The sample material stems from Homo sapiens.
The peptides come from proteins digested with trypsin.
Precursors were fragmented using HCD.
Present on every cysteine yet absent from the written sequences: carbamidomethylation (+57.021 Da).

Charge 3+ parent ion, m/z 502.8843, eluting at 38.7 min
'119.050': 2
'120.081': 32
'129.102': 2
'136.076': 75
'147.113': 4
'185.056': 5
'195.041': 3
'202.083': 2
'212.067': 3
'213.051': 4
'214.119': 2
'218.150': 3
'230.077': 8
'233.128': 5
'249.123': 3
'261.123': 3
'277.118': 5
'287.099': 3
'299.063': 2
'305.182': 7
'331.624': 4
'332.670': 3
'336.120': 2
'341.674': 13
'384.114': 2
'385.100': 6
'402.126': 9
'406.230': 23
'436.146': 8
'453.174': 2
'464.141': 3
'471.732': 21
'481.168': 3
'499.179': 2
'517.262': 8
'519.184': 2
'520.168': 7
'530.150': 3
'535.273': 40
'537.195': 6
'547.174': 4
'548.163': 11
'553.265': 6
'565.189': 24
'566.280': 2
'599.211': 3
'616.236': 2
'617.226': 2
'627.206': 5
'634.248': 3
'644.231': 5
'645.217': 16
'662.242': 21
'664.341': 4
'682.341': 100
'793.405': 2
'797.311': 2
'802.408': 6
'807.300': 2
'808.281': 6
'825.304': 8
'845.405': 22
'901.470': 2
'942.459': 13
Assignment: DNGDYPYFETSAK
ID confidence: 99%
Modified residues: none
Chemical formula: C67H91N15O25
Calculated monoisotopic mass: 1505.6311 Da
Intensity explained: 88%
Bond coverage: 11 of 12
Protein: Ras-related protein Rab-9A (RAB9A, P51151)
Protein positions: 144-156
Order not shown by the fragments: D1-N2
Explained peaks:
  147.113 y1
  218.150 y2
  305.182 y3
  406.230 y4
  535.273 y5
  682.341 y6
  341.674 y6^2
  845.405 y7
  942.459 y8
  471.732 y8^2
  553.265 y9^2
  230.077 b2
  287.099 b3
  402.126 b4
  565.189 b5
  662.242 b6
  825.304 b7
  129.102 y1-18
  517.262 y5-18
  332.670 y6-18^2
  212.067 b2-18
  213.051 b2-17
  384.114 b4-18
  385.100 b4-17
  547.174 b5-18
  548.163 b5-17
  644.231 b6-18
  645.217 b6-17
  807.300 b7-18
  808.281 b7-17
  202.083 a2
  537.195 a5
  634.248 a6
  797.311 a7
  233.128 internal YP-28
  249.123 internal FE-28
  261.123 internal YP
  277.118 internal FE
  336.120 internal GDY
  120.081 F immonium
  136.076 Y immonium